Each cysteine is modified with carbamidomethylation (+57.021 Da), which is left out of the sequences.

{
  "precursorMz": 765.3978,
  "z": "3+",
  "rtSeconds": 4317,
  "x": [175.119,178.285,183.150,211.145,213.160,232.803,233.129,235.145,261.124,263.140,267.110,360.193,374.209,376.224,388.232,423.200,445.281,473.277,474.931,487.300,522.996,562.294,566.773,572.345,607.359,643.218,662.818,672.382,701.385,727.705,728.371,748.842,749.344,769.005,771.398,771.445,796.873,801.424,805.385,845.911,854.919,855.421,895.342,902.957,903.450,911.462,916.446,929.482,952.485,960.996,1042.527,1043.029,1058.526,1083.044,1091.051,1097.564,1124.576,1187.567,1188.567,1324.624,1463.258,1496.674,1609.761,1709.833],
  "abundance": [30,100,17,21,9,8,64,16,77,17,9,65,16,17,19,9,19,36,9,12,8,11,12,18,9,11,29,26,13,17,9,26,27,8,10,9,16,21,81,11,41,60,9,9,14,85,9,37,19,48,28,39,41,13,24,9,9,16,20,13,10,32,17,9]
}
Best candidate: IPYVLVLGDHEEQENAVNVR
Certainty: very strong, 99%
Modifications: none | Elemental formula: C101H160N28O33 | Precursor error: +0.6 ppm | Matched intensity: 80% | Backbone bonds with an ion: 16 of 19 | Observed mass: 2293.172 Da
Interpreted peaks:
911.462 → y16^2
805.385 → y14^2
261.124 → PY internal
360.193 → PYV internal
233.129 → PY-CO internal
855.421 → y15^2+i
960.996 → y17^2
1058.526 → y9
854.919 → y15^2
1043.029 → y18^2+i
929.482 → y8
473.277 → b4
1496.674 → y13
175.119 → y1
662.818 → y11^2
1042.527 → y18^2
749.344 → y13^2+i
672.382 → y6
748.842 → y13^2
1091.051 → y19^2
211.145 → b2
801.424 → y7
1188.567 → y10+i
388.232 → y3
952.485 → y17-NH3^2
445.281 → a4
572.345 → PYVLV internal
263.140 → YV internal
1609.761 → y14
183.150 → a2
727.705 → y19^3
376.224 → YVL internal
1187.567 → y10
796.873 → y14-NH3^2
374.209 → b3
235.145 → YV-CO internal
1324.624 → y11
487.300 → y4
845.911 → y15-H2O^2
423.200 → LGDH internal
213.160 → VL internal
267.110 → HE internal

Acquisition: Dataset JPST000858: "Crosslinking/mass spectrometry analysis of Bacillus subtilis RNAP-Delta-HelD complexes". The sample: organism: Bacillus subtilis; material: purified RNA polymerase complex; genotype: RNAP from helD and rpoE (delta) deletion strain; treatment: delta added; extract: unfractionated digest (10%). Proteolysis: trypsin. What were the spectra measured on? Orbitrap Fusion Lumos.